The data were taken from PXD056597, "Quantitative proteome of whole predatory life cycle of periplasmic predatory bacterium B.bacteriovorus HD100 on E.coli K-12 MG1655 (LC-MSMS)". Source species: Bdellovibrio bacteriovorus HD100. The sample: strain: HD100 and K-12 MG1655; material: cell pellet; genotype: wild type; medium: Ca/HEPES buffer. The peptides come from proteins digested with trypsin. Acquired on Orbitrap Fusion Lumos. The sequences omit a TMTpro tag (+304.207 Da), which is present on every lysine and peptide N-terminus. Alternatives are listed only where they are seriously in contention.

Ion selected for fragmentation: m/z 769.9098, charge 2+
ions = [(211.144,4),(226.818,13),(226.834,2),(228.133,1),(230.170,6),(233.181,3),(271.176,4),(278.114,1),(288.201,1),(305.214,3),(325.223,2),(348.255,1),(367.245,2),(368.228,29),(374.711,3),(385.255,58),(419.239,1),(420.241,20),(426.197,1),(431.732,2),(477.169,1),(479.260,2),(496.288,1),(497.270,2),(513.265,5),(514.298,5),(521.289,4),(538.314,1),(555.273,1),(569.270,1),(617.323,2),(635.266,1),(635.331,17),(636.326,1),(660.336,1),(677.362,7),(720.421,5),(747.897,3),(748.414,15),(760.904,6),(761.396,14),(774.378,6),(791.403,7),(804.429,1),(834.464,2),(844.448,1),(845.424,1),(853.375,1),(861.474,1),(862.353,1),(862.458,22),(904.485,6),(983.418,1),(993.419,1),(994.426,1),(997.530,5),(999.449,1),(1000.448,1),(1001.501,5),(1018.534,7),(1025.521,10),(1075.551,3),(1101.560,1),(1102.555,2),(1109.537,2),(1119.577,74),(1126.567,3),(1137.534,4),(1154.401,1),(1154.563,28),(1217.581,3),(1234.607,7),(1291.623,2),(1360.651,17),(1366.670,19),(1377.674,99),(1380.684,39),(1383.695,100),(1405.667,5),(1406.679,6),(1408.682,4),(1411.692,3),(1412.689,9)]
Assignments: 288.201 -> y2 +LR, 385.255 -> y3 +P, 514.298 -> y4 +E, 677.362 -> y5 +Y, 791.403 -> y6 +N, 904.485 -> y7 +L, 1018.534 -> y8 +N, 1119.577 -> y9 +T, 420.241 -> b1 +D, 521.289 -> b2 +T, 635.331 -> b3 +N, 748.414 -> b4 +L, 862.458 -> b5 +N, 1025.521 -> b6 +Y, 1154.563 -> b7 +E, 271.176 -> y2-NH3, 367.245 -> y3-H2O, 368.228 -> y3-NH3, 496.288 -> y4-H2O, 497.270 -> y4-NH3, 660.336 -> y5-NH3, 774.378 -> y6-NH3, 1001.501 -> y8-NH3, 1101.560 -> y9-H2O, 1102.555 -> y9-NH3, 617.323 -> b3-H2O, 844.448 -> b5-H2O, 845.424 -> b5-NH3, 1137.534 -> b7-NH3, 720.421 -> a4, 834.464 -> a5, 997.530 -> a6, 1126.567 -> a7, 760.904 -> precursor-H2O++, 761.396 -> precursor-NH3++, 211.144 -> int PL, 228.133 -> int NL, 278.114 -> int NY, 305.214 -> cleaved tag
Ranked matches:
1. DTNLNYEPLR	0.99
Mods: only the fixed ones
Chemical formula: C61[13C]7H108N16[15N]2O22
Theoretical neutral mass: 1537.8061 Da
Precursor mass error: -0.7 ppm
Protein match: UDP-N-acetylmuramoylalanine--D-glutamate ligase (murD, Q6MIF8)
Species: Bdellovibrio bacteriovorus
Observed mass: 1537.805 Da